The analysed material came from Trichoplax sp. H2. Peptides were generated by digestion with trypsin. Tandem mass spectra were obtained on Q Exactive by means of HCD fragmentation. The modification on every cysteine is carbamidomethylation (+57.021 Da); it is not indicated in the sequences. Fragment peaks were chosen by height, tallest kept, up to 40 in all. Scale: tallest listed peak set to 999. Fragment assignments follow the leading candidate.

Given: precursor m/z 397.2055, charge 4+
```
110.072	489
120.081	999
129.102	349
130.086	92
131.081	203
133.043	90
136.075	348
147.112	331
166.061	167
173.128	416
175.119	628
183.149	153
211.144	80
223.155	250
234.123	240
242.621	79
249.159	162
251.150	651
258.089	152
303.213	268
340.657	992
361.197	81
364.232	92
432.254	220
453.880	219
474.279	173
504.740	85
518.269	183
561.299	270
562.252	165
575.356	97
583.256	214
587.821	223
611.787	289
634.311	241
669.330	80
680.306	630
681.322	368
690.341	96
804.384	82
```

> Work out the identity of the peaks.
110.072 is immonium H, 120.081 is immonium F, 175.119 is y1, 223.155 is int. LH-28, 251.150 is int. LH, 303.213 is y2, 364.232 is b3, 432.254 is y3, 453.880 is y11^3, 504.740 is y8^2, 561.299 is y4, 562.252 is y9^2, 611.787 is y10^2, 690.341 is y5, 804.384 is y6

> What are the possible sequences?
ILHVDGFNEEEKR (99%)

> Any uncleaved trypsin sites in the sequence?
Yes: after K12 (1 in all).